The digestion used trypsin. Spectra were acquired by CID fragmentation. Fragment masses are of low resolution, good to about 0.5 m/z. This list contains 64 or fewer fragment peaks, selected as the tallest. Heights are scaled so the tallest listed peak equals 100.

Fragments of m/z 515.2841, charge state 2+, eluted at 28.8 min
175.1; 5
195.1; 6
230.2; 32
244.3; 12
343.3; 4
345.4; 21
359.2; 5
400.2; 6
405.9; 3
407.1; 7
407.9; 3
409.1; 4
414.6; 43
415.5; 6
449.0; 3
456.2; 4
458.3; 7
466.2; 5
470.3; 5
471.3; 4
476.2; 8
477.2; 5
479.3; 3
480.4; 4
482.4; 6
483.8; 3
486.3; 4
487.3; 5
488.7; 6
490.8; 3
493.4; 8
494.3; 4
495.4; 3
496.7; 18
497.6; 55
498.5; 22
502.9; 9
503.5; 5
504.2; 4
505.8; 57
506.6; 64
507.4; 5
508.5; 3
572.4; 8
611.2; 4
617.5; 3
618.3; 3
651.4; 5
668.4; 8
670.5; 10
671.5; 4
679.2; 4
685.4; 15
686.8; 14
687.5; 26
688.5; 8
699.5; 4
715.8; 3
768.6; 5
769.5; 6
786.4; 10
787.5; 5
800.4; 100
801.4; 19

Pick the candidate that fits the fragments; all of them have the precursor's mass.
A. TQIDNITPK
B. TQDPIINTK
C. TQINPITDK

TQIDNITPK (A).

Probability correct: 0.99
Labelled peaks: y7 = 800.4; p-H2O 2+ = 506.6; b2 = 230.2; y6 = 687.5; y3 = 345.4; y7 iso1 = 801.4; b6 = 685.4; y2 = 244.3; y6-NH3 = 670.5; b7 = 786.4; y5 or b5 = 572.4; b6-NH3 = 668.4; y6 iso1 = 688.5; b7-NH3 = 769.5; b7 iso1 = 787.5; y6-NH3 iso1 = 671.5; b3 = 343.3